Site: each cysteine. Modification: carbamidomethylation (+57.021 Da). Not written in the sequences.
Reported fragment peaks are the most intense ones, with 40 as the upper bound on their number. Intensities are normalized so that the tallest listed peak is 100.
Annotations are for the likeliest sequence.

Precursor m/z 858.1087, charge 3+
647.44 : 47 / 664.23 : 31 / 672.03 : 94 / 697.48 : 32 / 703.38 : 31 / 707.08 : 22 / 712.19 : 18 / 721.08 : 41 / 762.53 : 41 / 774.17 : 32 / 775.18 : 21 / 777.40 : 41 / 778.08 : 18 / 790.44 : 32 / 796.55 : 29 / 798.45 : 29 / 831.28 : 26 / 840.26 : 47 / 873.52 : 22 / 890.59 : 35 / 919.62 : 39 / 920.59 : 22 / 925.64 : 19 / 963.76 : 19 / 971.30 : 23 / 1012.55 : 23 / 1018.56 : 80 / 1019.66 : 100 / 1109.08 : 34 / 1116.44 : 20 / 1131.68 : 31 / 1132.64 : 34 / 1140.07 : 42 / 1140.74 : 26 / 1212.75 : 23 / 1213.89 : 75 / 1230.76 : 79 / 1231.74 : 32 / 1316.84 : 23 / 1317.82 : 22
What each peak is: nothing assigned
Ranked matches: unassigned
Precursor neutral mass: 2571.304 Da

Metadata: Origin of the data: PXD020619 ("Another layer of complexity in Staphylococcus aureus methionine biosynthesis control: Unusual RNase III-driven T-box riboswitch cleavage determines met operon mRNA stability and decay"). This sample is of Staphylococcus aureus subsp. aureus str. Newman origin. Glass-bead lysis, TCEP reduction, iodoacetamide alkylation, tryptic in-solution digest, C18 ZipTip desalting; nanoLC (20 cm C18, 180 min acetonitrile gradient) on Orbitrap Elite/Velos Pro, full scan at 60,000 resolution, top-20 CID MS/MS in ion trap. Recorded for this sample: strain: Newman; material: cells; medium: chemically defined medium without methionine; treatment: methionine addition after methionine deprivation; dose: 10 mM methionine. enzyme=trypsin. Expect fragment mass errors of up to 0.5 m/z.